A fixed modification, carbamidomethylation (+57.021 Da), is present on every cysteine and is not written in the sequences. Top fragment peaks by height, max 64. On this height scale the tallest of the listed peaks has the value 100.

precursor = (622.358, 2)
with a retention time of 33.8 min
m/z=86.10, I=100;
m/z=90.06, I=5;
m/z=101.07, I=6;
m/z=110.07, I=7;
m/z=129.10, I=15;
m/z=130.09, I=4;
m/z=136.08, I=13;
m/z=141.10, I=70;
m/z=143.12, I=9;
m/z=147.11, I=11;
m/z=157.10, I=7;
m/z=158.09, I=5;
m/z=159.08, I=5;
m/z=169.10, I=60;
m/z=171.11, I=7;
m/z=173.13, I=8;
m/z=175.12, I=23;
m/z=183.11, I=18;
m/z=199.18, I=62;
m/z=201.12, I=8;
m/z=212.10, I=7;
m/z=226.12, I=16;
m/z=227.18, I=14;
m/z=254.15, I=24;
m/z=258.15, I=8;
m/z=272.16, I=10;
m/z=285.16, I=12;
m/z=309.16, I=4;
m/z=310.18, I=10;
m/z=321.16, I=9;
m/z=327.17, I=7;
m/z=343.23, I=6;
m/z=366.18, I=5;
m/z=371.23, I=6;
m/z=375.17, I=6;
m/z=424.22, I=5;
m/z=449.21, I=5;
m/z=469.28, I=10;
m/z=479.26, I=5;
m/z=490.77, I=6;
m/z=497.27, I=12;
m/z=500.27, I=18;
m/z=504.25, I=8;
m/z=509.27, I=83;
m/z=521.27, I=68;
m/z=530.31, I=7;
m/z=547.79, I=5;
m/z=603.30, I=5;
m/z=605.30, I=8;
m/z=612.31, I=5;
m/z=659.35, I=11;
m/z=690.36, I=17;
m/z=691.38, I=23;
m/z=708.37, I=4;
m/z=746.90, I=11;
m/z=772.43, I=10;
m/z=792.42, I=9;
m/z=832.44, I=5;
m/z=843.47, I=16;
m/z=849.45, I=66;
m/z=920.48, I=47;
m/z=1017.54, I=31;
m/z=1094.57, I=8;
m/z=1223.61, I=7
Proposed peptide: LIPAGTGLPNYK
Conf.: 0.99
Elemental formula: C58H94N14O16 | Calculated mass: 1242.6972 Da | Intensity explained: 71% | Backbone bonds with an ion: 9 of 11 | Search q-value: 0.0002 | From protein: DNA-directed RNA polymerase subunit beta' (rpoC, Q1D7U2) | Position in protein: 1347-1358 | Taxon: Myxococcus xanthus | Order not fixed by the main ion series: G7-L8
Matched peaks:
147.11 y1+
310.18 y2+
424.22 y3+
521.27 y4+
691.38 y6+
792.42 y7+
849.45 y8+
920.48 y9+
1017.54 y10+
509.27 y10++
227.18 b2+
129.10 y1-H2O+
130.09 y1-NH3+
504.25 y4-NH3+
500.27 y10-H2O++
199.18 a2+
141.10 internal PA-CO
143.12 internal GL-CO
159.08 internal GT
169.10 internal PA
171.11 internal GL
212.10 internal PN
226.12 internal PAG
327.17 internal PAGT
375.17 internal PNY
497.27 internal PAGTGL
86.10 imm(L/I)
136.08 imm(Y)
Likely co-fragmented peptide: LSAVLGVEGGHAIEGQVAR (3+, m/z 621.67): y1+ 175.12, b2+ 201.12, b3+ 272.16, b4+ 371.23, y5+ 530.31, y6+ 659.35, y7+ 772.43, y8+ 843.47, y11+ 1094.57, y12+ 1223.61

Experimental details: Sample origin: Myxococcus xanthus DK 1622. Experimental condition: strain: DK1622 derivative. The protease used was trypsin. Acquisition was done on Q Exactive.